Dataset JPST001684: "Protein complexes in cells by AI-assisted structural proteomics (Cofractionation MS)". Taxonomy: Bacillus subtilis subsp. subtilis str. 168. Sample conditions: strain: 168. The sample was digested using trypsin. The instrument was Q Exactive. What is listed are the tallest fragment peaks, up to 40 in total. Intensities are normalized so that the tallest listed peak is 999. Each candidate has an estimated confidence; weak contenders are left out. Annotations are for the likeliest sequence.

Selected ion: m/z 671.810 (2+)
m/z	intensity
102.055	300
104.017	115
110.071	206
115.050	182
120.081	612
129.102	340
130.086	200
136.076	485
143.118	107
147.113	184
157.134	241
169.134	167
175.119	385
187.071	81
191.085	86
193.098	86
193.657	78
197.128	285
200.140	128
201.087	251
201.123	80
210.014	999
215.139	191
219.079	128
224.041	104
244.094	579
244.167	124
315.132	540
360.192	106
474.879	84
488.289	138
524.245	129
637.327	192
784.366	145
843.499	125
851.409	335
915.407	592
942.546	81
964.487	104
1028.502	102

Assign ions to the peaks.
mz,ion
175.12,y1
524.25,y4
637.33,y5
784.37,y6
915.41,y7
1028.50,y8
115.05,b2
244.09,b3
315.13,b4
851.41,y7-CH4SO
964.49,y8-CH4SO
102.06,immonium E
120.08,immonium F

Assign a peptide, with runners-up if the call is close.
GGEAIMM(+15.99)LSFDR, high

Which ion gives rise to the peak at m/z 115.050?
The ion observed at m/z 115.050 is b2. It represents the first 2 residues (GG), charge 1+.

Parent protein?
D-3-phosphoglycerate dehydrogenase (serA, P35136), residues 489 to 500.